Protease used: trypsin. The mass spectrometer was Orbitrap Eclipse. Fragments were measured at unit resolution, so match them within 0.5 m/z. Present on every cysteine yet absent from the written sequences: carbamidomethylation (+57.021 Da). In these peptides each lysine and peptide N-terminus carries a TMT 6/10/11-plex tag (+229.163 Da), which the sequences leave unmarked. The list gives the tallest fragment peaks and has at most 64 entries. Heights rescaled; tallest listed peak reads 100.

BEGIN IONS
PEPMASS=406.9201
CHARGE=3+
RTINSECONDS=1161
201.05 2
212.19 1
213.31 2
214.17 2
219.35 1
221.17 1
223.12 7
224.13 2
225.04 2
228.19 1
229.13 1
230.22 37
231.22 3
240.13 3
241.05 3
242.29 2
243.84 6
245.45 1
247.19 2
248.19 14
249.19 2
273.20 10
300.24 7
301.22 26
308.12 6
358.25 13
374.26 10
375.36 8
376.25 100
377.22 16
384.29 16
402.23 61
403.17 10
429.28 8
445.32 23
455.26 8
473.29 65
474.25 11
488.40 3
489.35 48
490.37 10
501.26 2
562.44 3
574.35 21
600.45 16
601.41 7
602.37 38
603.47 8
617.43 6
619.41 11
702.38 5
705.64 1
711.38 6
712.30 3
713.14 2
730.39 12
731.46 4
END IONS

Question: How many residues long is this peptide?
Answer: Number of residues: 7.

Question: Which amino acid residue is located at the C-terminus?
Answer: Lysine, K.

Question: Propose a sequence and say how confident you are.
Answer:
1) ATAEQLK (confident)

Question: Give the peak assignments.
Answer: {"376.25": "y1", "473.29": "b3", "402.23": "b2", "489.35": "y2", "602.37": "b4", "301.22": "b1", "445.32": "a3", "600.45": "y3-NH3", "377.22": "y1 13C", "384.29": "b2-H2O", "358.25": "y1-H2O", "730.39": "b5", "474.25": "b3 13C", "273.20": "a1", "403.17": "b2 13C", "490.37": "y2 13C", "455.26": "b3-H2O", "603.47": "b4 13C", "601.41": "y3-NH3 13C", "617.43": "y3", "731.46": "b5 13C"}

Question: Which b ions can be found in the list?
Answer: b1, b2, b3, b4 and b5.